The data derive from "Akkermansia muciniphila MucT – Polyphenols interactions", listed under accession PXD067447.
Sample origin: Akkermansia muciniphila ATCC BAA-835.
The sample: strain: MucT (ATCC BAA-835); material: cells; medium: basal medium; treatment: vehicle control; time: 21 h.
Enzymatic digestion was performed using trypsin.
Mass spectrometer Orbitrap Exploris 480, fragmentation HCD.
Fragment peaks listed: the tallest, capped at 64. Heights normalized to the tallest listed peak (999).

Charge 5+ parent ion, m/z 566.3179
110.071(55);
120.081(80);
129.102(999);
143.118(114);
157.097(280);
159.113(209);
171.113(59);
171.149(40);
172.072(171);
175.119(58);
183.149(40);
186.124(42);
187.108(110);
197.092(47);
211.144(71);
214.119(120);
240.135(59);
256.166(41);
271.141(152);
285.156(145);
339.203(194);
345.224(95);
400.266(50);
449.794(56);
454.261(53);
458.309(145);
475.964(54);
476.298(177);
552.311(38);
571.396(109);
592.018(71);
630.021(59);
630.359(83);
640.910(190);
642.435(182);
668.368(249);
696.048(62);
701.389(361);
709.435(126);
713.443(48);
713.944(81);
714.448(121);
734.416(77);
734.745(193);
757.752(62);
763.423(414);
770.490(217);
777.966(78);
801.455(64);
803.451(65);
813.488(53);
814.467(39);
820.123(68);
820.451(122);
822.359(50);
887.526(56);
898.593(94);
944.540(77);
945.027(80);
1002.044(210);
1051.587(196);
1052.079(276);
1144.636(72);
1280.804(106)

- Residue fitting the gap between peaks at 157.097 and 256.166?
  gap=99.069; residue=valine (V); residue mass=99.068

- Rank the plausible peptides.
  GVVNGISVVDDFAHHPTAIKQAILGLR
Conf.: 99%

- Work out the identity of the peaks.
  129.10 is a2, 763.42 is y21^3+, 701.39 is y19^3+, 157.10 is b2, 668.37 is y18^3+, 770.49 is y7, 1002.04 is y18^2+, 159.11 is int. SV-CO, 1051.59 is y19^2+, 734.75 is y20^3+ 13C, 640.91 is y12^2+, 642.44 is y6, 172.07 is int. NG, 271.14 is int. VNG, 285.16 is int. NGI, 458.31 is y4, 709.44 is y13^2+, 820.45 is y23^3+ 13C, 214.12 is int. VN, 143.12 is int. GI-CO, 187.11 is int. SV, 571.40 is y5, 1280.80 is y12, 345.22 is y3, 898.59 is y8, 630.36 is y17^3+ 13C, 120.08 is F immonium, 777.97 is y14^2+, 734.42 is y20^3+, 944.54 is y17^2+, 1144.64 is y21^2+, 820.12 is y23^3+, 630.02 is y17^3+, 171.11 is int. GI, 175.12 is y1, 449.79 is y8^2+, 110.07 is H immonium, 813.49 is y15^2+, 186.12 is int. VN-CO, 256.17 is b3

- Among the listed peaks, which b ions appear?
  b2 and b3.

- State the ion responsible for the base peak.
  The peak at m/z 129.102 is a2: the first 2 residues (GV), charge 1+, minus CO.

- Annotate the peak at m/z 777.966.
  m/z 777.966: y14^2+, the last 14 residues (HHPTAIKQAILGLR), charge 2+.